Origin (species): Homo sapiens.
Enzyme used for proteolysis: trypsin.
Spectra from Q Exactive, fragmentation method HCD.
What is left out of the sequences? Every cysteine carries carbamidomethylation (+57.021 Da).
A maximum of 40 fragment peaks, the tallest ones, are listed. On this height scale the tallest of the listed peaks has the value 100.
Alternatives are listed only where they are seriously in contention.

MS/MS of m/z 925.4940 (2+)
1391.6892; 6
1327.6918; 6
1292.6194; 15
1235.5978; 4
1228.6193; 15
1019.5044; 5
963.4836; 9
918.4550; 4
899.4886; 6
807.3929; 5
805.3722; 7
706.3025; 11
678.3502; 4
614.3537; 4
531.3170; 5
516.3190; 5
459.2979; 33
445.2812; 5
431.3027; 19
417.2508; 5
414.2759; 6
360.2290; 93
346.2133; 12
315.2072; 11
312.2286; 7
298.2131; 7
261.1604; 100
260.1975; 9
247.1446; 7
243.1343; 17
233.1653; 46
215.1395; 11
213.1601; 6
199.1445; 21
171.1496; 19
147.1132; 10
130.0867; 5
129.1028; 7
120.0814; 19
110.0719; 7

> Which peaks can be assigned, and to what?
120.0814  F immonium
129.1028  y(1)-H2O
130.0867  y(1)-NH3
147.1132  y(1)
171.1496  internal VV-CO
199.1445  internal VV
213.1601  internal IV
233.1653  a(2)
260.1975  y(2)
261.1604  b(2)
298.2131  internal VVV
312.2286  internal IVV
360.2290  b(3)
431.3027  a(4)
459.2979  b(4)
531.3170  y(5)
614.3537  y(6)-CH4SO
678.3502  y(6)
807.3929  y(7)
899.4886  y(9)-CH4SO
963.4836  y(9)
1228.6193  y(14)-CH4SO
1235.5978  y(13)
1292.6194  y(14)
1327.6918  y(15)-CH4SO
1391.6892  y(15)

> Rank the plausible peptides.
FIVVVGGGSAGVEM(+15.99)AAEIK
Probability correct: 0.99
Competing matches: none in contention
Apparently also in the isolation window: ELLESNFTLVGDDGTNK, 2+, precursor 926.45. Ions: b(2) 243.1343, y(7) 706.3025, y(8) 805.3722, y(9) 918.4550, y(10) 1019.5044